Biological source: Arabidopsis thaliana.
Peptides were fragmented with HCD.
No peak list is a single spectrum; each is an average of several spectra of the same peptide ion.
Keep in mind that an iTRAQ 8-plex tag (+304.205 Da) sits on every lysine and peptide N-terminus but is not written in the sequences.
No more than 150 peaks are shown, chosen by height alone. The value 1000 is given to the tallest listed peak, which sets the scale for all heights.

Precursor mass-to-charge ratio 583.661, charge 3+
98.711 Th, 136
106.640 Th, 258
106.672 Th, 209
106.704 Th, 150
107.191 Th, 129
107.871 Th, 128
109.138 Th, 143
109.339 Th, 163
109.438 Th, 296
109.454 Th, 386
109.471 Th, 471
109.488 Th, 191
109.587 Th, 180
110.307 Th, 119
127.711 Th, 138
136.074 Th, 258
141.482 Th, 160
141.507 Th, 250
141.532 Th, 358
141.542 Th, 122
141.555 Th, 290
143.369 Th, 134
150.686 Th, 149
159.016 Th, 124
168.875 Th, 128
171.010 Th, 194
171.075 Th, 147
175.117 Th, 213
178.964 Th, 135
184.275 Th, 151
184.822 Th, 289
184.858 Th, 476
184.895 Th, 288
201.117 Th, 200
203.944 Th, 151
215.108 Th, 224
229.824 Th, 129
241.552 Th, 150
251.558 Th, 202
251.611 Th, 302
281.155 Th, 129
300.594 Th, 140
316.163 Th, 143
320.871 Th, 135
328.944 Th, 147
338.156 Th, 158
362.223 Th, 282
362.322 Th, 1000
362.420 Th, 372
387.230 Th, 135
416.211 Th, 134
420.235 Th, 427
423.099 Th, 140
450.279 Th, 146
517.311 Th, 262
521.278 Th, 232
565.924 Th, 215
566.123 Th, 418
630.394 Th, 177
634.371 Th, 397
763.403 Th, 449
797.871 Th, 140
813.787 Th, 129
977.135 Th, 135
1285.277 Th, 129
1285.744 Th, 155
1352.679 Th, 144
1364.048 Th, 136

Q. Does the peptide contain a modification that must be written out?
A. No, none to report.

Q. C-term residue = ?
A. Residue: arginine (R).

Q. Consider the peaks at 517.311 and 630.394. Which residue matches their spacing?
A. Taking the difference yields 113.083, in agreement with leucine or isoleucine (L/I), residue mass 113.084.

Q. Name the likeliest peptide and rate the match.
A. DTLEVDAALIATGR - 99%

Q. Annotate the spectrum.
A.
763.403: b4
420.235: b1
634.371: b3
517.311: y5
521.278: b2
215.108: y2-NH3
175.117: y1
630.394: y6
316.163: y3-NH3

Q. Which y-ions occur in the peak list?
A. y1, y5 and y6.

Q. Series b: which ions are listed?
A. b1, b2, b3 and b4.

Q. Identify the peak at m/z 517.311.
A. Peak at m/z 517.311, assigned y5: the last 5 residues (IATGR), charge 1+.

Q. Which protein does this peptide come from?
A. Dihydrolipoyl dehydrogenase 1, chloroplastic (LPD1, A8MS68), residues 345 to 358; the same sequence is also encoded elsewhere (other genes: 1).